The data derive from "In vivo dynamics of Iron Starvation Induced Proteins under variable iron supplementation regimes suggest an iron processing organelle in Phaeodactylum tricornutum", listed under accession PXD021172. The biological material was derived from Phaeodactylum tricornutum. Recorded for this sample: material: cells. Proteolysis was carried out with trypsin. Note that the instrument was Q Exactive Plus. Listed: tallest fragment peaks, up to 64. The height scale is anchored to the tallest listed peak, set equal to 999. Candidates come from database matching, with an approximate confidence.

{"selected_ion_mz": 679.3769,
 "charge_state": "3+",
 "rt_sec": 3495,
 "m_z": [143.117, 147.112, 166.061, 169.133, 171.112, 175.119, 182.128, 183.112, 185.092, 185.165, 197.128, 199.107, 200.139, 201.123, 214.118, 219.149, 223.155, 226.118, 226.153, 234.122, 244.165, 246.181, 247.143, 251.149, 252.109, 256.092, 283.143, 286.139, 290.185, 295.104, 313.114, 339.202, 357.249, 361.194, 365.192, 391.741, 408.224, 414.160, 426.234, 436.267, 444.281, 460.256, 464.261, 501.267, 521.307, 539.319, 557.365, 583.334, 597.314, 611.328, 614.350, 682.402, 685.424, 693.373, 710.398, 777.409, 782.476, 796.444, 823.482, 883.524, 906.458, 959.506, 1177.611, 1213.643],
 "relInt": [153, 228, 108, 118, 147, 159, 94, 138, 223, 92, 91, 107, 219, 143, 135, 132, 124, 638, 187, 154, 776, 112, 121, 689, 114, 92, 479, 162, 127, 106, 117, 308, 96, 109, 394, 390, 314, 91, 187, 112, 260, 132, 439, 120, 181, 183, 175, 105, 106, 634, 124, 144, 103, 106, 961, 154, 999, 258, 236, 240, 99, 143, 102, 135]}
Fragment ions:
147.112,y1 +K
244.165,y2 +P
357.249,y3 +L
444.281,y4 +S
557.365,y5 +I
685.424,y6 +Q
782.476,y7 +P
391.741,y7^2
883.524,y8 +T
1213.643,y12
251.149,b2 +LH
365.192,b3 +N
464.261,b4 +V
611.328,b5 +F
710.398,b6 +V
823.482,b7 +I
226.153,y2-18
693.373,b6-17
223.155,a2
436.267,a4
583.334,a5
682.402,a6
143.117,int IG-28
171.112,int IG
183.112,int IS-18
199.107,int TP
201.123,int IS
214.118,int NV
219.149,int VF-28
226.118,int PQ
247.143,int VF
252.109,int HN
286.139,int IGN[Deamidated]
339.202,int PQI
426.234,int PQIS
460.256,int NVFV
539.319,int PQISL
Proposed peptide: LHNVFVIGN[Deamidated]GTTPQISLPK (95%)
Formula: C93H150N24O27
Theoretical neutral mass: 2035.1102 Da
Error: -0.7 ppm
Matched intensity: 72%
Cleavages seen: 14 of 18
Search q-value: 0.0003
Protein match: 40S ribosomal protein S4 (PHATRDRAFT_17324, B7FNY3)
Residues: 222-240
Taxon: Phaeodactylum tricornutum
Stretches of unproven order: L1-H2, G8-T11